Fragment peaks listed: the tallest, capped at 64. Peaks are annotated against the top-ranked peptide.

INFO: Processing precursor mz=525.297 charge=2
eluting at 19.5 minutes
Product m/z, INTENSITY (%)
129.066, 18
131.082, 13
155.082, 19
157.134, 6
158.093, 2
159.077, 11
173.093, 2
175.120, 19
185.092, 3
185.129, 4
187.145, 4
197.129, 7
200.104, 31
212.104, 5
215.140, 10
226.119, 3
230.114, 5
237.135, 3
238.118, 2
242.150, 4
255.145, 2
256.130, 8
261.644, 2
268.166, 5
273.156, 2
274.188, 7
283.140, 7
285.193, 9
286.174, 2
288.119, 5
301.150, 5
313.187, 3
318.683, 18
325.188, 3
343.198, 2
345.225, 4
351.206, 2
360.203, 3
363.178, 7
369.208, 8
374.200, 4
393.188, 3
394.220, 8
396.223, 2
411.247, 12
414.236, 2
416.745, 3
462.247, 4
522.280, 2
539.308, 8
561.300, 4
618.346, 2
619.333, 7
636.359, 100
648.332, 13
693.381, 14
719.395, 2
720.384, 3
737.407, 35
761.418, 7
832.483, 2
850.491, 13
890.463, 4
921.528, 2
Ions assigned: y1 at 175.12, y2 at 274.19, y3 at 411.25, y4 at 539.31, y5 at 636.36, y5^2 at 318.68, y6 at 737.41, y6^2 at 369.21, y7 at 850.49, y8 at 921.53, b2 at 129.07, b3 at 200.10, b4 at 313.19, b5 at 414.24, y1-NH3 at 158.09, y3-NH3 at 394.22, y4-NH3 at 522.28, y5-NH3 at 619.33, y6-H2O at 719.40, y6-NH3 at 720.38, y6-H2O^2 at 360.20, y7-H2O at 832.48, y7-H2O^2 at 416.75, b5-H2O at 396.22, a4 at 285.19, AL-CO internal at 157.13, AL internal at 185.13, LT-CO internal at 187.15, LT-H2O internal at 197.13, LT internal at 215.14, PQ internal at 226.12, HV internal at 237.14, GAL internal at 242.15, ALT-H2O internal at 268.17, ALT internal at 286.17, GALT internal at 343.20, PQH internal at 363.18, PQHV internal at 462.25
Best match: AGALTPQHVR, probability 99%
Chemical formula: C45H76N16O13
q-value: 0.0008
Source protein: Transcriptional coactivator YAP1 (YAP1, P46937)
Position in protein: 115-124
Taxon: Homo sapiens
Termini: one end was not made by the enzyme

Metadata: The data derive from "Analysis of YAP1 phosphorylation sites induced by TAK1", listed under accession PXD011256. The sample is from Homo sapiens. Protein digestion was performed with trypsin. MS2 spectra: HCD, acquired on LTQ Orbitrap Elite.